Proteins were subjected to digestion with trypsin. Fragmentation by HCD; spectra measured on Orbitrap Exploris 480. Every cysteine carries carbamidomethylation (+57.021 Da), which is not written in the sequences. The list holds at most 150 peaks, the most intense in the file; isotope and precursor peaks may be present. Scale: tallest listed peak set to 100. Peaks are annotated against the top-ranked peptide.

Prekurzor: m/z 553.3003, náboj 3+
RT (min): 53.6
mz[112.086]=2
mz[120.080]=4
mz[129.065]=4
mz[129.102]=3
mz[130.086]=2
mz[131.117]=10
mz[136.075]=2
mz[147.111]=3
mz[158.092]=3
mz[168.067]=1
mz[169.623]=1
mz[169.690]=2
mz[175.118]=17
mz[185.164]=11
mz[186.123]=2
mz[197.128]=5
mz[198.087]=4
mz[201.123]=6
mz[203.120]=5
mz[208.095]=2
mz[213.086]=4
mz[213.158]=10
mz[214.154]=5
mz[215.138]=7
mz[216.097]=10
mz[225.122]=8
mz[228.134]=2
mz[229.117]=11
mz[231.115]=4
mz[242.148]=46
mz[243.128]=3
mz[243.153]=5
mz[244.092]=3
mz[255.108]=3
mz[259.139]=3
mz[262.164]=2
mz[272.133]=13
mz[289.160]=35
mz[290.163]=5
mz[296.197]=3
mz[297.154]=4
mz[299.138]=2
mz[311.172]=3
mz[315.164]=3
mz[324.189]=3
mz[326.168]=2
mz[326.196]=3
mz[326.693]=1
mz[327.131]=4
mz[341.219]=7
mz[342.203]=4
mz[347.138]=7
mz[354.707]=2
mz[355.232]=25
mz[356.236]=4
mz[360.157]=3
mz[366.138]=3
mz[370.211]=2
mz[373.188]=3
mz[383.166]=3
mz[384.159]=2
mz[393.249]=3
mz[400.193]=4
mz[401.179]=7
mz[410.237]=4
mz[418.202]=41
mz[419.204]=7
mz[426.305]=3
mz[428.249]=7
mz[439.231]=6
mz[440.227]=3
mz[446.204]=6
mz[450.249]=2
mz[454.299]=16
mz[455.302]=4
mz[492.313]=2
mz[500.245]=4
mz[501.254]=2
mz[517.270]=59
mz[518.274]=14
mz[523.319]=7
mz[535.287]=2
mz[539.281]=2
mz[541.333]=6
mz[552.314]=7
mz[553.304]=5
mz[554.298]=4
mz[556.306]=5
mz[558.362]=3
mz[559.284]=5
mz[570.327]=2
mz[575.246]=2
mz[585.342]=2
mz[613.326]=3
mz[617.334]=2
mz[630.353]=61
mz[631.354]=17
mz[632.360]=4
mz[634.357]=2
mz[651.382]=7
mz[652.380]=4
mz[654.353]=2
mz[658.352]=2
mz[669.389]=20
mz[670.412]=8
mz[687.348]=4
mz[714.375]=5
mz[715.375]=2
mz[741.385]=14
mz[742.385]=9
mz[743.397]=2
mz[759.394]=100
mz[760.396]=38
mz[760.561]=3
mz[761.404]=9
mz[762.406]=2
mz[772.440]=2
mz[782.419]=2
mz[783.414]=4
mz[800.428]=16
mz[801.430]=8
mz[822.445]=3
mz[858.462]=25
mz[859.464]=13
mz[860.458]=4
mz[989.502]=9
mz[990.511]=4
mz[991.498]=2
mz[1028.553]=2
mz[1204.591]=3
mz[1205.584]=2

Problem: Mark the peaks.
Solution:
- imm. R-NH3, 112.086
- y1-NH3, 158.092
- y1, 175.118
- int IV-CO, 185.164
- int SQ-H2O, 198.087
- int VE-CO, 201.123
- int MV-CO, 203.120
- int IV, 213.158
- a2, 214.154
- int SQ, 216.097
- b2-NH3, 225.122
- int VE, 229.117
- int MV, 231.115
- b2, 242.148
- b2 M+1, 243.153
- int EN, 244.092
- y4++, 259.139
- y2-NH3, 272.133
- y2, 289.160
- y2 M+1, 290.163
- int VSQ-H2O, 297.154
- int VSQ, 315.164
- int VEL-H2O, 324.189
- int QIV, 341.219
- int VEL, 342.203
- int SQM, 347.138
- b3, 355.232
- b3 M+1, 356.236
- int MVE, 360.157
- y3-H2O, 400.193
- y3-NH3, 401.179
- y3, 418.202
- y3 M+1, 419.204
- a4, 426.305
- int QIVS, 428.249
- int VSQM, 446.204
- b4, 454.299
- b4 M+1, 455.302
- y4-NH3, 500.245
- y4, 517.270
- y4 M+1, 518.274
- b5-H2O, 523.319
- b5, 541.333
- y9++, 559.284
- y5-NH3, 613.326
- y5, 630.353
- y5 M+1, 631.354
- y5 M+2, 632.360
- b6-H2O, 651.382
- b6-H2O M+1, 652.380
- b6, 669.389
- y6-H2O, 741.385
- y6-H2O M+1, 742.385
- y6, 759.394
- y6 M+1, 760.396
- y6 M+2, 761.404
- y6 M+3, 762.406
- b7-H2O, 782.419
- b7, 800.428
- b7 M+1, 801.430
- y7, 858.462
- y7 M+1, 859.464
- y8, 989.502
- y8 M+1, 990.511
- y10, 1204.591
- y10 M+1, 1205.584

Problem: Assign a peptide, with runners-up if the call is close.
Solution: IQIVSQMVELVENR
Confidence: 0.99
Competing matches: none

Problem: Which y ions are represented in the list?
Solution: y1, y2, y3, y4, y5, y6, y7, y8, y9 and y10.

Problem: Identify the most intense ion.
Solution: m/z 759.394 = y6; the last 6 residues (ELVENR), charge 1+.

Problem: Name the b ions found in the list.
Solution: b2, b3, b4, b5, b6 and b7.

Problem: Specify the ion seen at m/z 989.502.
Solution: m/z 989.502 corresponds to y8, i.e. the last 8 residues (MVELVENR), charge 1+.